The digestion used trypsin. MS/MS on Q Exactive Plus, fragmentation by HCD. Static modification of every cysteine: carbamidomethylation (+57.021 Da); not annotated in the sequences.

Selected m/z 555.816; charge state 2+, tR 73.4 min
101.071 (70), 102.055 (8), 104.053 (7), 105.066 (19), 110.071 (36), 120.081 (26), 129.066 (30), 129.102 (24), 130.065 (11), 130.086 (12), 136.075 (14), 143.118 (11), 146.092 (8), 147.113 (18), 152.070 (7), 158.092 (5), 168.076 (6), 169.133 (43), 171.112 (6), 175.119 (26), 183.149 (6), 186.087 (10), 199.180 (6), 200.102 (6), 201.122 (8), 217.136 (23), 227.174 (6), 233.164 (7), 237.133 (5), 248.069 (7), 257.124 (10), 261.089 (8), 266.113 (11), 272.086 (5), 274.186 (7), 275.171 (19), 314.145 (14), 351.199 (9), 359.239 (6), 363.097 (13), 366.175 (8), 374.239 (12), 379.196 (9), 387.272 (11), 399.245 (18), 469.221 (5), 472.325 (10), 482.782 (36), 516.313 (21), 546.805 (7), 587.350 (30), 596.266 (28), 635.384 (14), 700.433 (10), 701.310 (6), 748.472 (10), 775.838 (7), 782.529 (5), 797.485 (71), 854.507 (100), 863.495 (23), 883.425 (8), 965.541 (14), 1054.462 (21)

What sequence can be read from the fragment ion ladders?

Precursor neutral mass is 1109.617 Da (m/z 555.816, charge state 2+).

y ladder (C-terminus first), start = water + proton (19.018):
y1 175.119: +156.101 = R
y2 274.186: +99.067 = V
y3 387.272: +113.086 = L/I
y4 516.313: +129.041 = E
y5 587.350: +71.037 = A
y6 700.433: +113.083 = L/I
y7 797.485: +97.052 = P
y8 854.507: +57.022 = G
Last y -> MH+ (whole peptide): 256.12 = a gap consistent with Q + Q

We read the b series from the N-terminus, starting from a proton (1.007):
b 129.066: +128.059 = a gap consistent with Q, or A + G
b 257.124: +128.058 = Q
b 314.145: +57.021 = G

What the steps support is [128.059 Da]QGPLAELVR; they leave the rest open. Leu and Ile weigh the same, so both are written L.

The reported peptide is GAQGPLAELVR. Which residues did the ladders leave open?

GA accounts for the 128.059 gap (calc. 128.059).
Total: 1109.619 Da calculated, 1109.617 Da from the precursor.

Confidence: 99%
Marked peaks:
* 101.071 = a2
* 102.055 = Imm-E
* 129.066 = b2
* 158.092 = y1-NH3
* 175.119 = y1
* 186.087 = QG internal
* 200.102 = AQ internal
* 257.124 = b3
* 274.186 = y2
* 314.145 = b4
* 387.272 = y3
* 399.245 = y7++
* 482.782 = y9-H2O++
* 516.313 = y4
* 546.805 = parent-H2O++
* 587.350 = y5
* 700.433 = y6
* 797.485 = y7
* 854.507 = y8
* 965.541 = y9-NH3